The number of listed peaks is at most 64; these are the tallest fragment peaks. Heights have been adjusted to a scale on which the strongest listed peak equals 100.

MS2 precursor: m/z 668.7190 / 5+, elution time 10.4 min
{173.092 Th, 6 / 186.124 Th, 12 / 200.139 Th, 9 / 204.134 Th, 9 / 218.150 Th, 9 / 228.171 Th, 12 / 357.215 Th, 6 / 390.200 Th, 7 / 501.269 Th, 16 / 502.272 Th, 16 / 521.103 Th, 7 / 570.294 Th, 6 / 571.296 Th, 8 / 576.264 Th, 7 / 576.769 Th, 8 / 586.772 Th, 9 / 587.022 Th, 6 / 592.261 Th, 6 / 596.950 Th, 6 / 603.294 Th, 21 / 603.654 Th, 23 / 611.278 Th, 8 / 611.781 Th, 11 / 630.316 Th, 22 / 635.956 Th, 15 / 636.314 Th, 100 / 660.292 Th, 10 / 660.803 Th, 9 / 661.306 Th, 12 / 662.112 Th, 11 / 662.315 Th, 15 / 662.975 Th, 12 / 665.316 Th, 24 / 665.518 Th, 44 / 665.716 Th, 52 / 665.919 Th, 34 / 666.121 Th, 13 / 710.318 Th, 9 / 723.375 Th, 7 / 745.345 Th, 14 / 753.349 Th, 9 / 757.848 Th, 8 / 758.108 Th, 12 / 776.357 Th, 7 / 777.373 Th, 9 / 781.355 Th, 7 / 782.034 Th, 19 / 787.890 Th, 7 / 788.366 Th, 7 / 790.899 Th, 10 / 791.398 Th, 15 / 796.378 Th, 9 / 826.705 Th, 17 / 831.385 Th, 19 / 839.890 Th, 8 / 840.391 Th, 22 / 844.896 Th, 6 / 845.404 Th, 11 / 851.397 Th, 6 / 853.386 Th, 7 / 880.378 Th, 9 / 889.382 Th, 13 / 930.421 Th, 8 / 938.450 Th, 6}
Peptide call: QGKPEEEAKPDEQGQDEGKPEKQGKSDGEGK, probability 60%
Measured neutral mass: 3338.559 Da
Peak labels: [(186.124, "y(2)-H2O"), (204.134, "y(2)"), (390.200, "y(4)"), (592.261, "y(6)"), (630.316, "y(12) 2+"), (660.803, "b(12)-H2O 2+"), (661.306, "b(12)-NH3 2+"), (665.316, "p-NH3 5+"), (665.518, "p-NH3 5+ isotope"), (665.716, "p-NH3 5+ 2nd isotope"), (665.919, "p-NH3 5+ 3rd isotope"), (753.349, "b(14)-H2O 2+"), (777.373, "y(8)"), (844.896, "y(16) 2+"), (845.404, "y(16) 2+ isotope"), (851.397, "b(8)-H2O")]

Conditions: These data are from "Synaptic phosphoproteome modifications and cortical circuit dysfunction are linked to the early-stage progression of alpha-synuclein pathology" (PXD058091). Taxonomy: Mus musculus. Proteolytic enzyme: trypsin. The mass spectrometer used was Orbitrap Fusion Lumos, with HCD as the fragmentation method.